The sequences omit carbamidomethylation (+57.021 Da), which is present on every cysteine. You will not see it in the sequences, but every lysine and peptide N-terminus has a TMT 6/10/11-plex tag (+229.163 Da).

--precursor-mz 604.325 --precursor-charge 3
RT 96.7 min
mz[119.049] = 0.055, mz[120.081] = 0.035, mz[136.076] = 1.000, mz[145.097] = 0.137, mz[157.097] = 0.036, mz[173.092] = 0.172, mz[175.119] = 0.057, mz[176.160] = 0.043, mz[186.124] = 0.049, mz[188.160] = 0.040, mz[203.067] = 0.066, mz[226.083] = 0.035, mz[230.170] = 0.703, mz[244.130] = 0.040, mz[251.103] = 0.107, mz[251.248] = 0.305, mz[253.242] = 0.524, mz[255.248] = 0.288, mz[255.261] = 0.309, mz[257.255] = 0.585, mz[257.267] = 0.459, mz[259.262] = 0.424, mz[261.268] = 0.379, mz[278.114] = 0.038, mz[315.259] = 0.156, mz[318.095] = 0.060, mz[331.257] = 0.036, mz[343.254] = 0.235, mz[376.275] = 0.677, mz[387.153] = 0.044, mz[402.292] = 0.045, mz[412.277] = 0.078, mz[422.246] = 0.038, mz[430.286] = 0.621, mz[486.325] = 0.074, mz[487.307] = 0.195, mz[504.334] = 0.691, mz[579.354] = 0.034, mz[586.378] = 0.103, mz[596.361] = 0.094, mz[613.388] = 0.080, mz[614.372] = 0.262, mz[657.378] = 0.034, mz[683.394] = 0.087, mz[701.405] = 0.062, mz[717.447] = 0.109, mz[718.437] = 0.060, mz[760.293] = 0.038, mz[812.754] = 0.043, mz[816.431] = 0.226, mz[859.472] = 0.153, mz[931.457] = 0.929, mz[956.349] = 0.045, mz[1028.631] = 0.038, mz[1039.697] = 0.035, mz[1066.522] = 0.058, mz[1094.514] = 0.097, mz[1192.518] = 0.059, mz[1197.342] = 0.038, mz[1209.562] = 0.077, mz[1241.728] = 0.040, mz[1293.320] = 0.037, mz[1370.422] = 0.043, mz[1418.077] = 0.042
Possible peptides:
1) LSPSSDDYNVQK: 99%
Matched intensity: 57% | Bond coverage: 9 of 11 | Protein match: VWFD domain-containing protein (MGAL_10B075027, A0A8B6DL53) | Observed mass: 1809.953 Da
Assigned peaks:
mz[119.049] = 0.055 <n/a>, mz[120.081] = 0.035 <n/a>, mz[136.076] = 1.000 <immonium Y>, mz[145.097] = 0.137 <n/a>, mz[157.097] = 0.036 <n/a>, mz[173.092] = 0.172 <n/a>, mz[175.119] = 0.057 <n/a>, mz[176.160] = 0.043 <n/a>, mz[186.124] = 0.049 <n/a>, mz[188.160] = 0.040 <n/a>, mz[203.067] = 0.066 <SD internal>, mz[226.083] = 0.035 <n/a>, mz[230.170] = 0.703 <tag ion>, mz[244.130] = 0.040 <n/a>, mz[251.103] = 0.107 <n/a>, mz[251.248] = 0.305 <n/a>, mz[253.242] = 0.524 <n/a>, mz[255.248] = 0.288 <n/a>, mz[255.261] = 0.309 <n/a>, mz[257.255] = 0.585 <n/a>, mz[257.267] = 0.459 <n/a>, mz[259.262] = 0.424 <n/a>, mz[261.268] = 0.379 <n/a>, mz[278.114] = 0.038 <YN internal>, mz[315.259] = 0.156 <a1>, mz[318.095] = 0.060 <SDD internal>, mz[331.257] = 0.036 <n/a>, mz[343.254] = 0.235 <b1>, mz[376.275] = 0.677 <y1>, mz[387.153] = 0.044 <PSSD internal>, mz[402.292] = 0.045 <a2>, mz[412.277] = 0.078 <b2-H2O>, mz[422.246] = 0.038 <n/a>, mz[430.286] = 0.621 <b2>, mz[486.325] = 0.074 <y2-H2O>, mz[487.307] = 0.195 <y2-NH3>, mz[504.334] = 0.691 <y2>, mz[579.354] = 0.034 <n/a>, mz[586.378] = 0.103 <y3-NH3>, mz[596.361] = 0.094 <b4-H2O>, mz[613.388] = 0.080 <n/a>, mz[614.372] = 0.262 <b4>, mz[657.378] = 0.034 <n/a>, mz[683.394] = 0.087 <b5-H2O>, mz[701.405] = 0.062 <b5>, mz[717.447] = 0.109 <y4>, mz[718.437] = 0.060 <n/a>, mz[760.293] = 0.038 <n/a>, mz[812.754] = 0.043 <n/a>, mz[816.431] = 0.226 <b6>, mz[859.472] = 0.153 <n/a>, mz[931.457] = 0.929 <b7>, mz[956.349] = 0.045 <n/a>, mz[1028.631] = 0.038 <n/a>, mz[1039.697] = 0.035 <n/a>, mz[1066.522] = 0.058 <a8>, mz[1094.514] = 0.097 <b8>, mz[1192.518] = 0.059 <n/a>, mz[1197.342] = 0.038 <n/a>, mz[1209.562] = 0.077 <n/a>, mz[1241.728] = 0.040 <n/a>, mz[1293.320] = 0.037 <n/a>, mz[1370.422] = 0.043 <n/a>, mz[1418.077] = 0.042 <n/a>

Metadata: The material is from Mytilus galloprovincialis. Sample details: material: oocytes; multiplexed conditions: seawater control, DMSO 1.5 M, ethylene glycol 1.5 M, each cryoprotectant with flash freezing or monitored slow freezing; fraction: 4. Protein cleavage by trypsin. MS instrument: LTQ Orbitrap Elite.